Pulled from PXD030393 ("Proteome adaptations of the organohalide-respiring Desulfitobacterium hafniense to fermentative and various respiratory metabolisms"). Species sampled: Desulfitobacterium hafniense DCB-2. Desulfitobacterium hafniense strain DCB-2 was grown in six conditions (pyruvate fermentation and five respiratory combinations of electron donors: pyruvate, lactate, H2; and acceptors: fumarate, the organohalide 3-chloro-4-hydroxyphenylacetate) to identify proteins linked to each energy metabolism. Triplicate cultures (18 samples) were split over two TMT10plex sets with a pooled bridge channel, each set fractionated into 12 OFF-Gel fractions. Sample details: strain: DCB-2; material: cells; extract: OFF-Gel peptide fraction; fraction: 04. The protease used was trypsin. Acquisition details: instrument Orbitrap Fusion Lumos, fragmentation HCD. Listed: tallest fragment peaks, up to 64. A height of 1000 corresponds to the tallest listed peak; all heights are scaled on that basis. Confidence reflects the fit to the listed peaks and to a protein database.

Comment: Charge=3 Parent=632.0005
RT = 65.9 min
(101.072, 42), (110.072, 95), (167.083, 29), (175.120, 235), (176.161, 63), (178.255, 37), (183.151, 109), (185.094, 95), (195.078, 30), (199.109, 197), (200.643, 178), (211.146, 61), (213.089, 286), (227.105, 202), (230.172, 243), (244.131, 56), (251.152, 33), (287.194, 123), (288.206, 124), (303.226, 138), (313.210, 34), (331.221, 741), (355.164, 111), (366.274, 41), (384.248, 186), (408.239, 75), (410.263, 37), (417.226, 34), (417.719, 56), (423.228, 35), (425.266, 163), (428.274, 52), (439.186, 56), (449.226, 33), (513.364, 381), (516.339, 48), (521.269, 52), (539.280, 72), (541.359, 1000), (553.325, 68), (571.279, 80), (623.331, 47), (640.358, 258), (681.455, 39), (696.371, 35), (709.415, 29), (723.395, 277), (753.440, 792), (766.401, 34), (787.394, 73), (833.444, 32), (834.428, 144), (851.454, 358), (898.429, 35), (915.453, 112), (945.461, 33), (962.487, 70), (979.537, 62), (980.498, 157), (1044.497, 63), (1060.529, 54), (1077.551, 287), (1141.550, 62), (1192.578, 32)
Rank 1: [TMT6plex]-TPIPDPEQM[Oxidation]SQHIR, probability 99%
Modified residues: a TMT 6/10/11-plex tag on the N-terminus and oxidation on M9 | Calculated monoisotopic mass: 1892.9617 Da | Intensity explained: 84% | Cleavages seen: 12 of 13 | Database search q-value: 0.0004 | Organism: Desulfitobacterium hafniense | Order taken from the database: P4-D5
Ion assignments:
m/z 175.120: y1
m/z 288.206: y2
m/z 425.266: y3
m/z 553.325: y4
m/z 640.358: y5
m/z 787.394: y6
m/z 915.453: y7
m/z 1044.497: y8
m/z 1141.550: y9
m/z 571.279: y9++
m/z 331.221: b1
m/z 428.274: b2
m/z 541.359: b3
m/z 753.440: b5
m/z 979.537: b7
m/z 408.239: y3-NH3
m/z 623.331: y5-NH3
m/z 723.395: y6-CH4SO
m/z 851.454: y7-CH4SO
m/z 898.429: y7-NH3
m/z 449.226: y7-H2O++
m/z 980.498: y8-CH4SO
m/z 1077.551: y9-CH4SO
m/z 539.280: y9-CH4SO++
m/z 1192.578: y10-CH4SO
m/z 410.263: b2-H2O
m/z 303.226: a1
m/z 513.364: a3
m/z 183.151: int(PI-CO)
m/z 185.094: int(PD-CO)
m/z 199.109: int(PE-CO)
m/z 211.146: int(PI)
m/z 213.089: int(PD)
m/z 227.105: int(PE)
m/z 251.152: int(HI)
m/z 355.164: int(PEQ)
m/z 423.228: int(PIPD)
m/z 439.186: int(PDPE)
m/z 101.072: imm Q
m/z 110.072: imm H
m/z 230.172: tag ion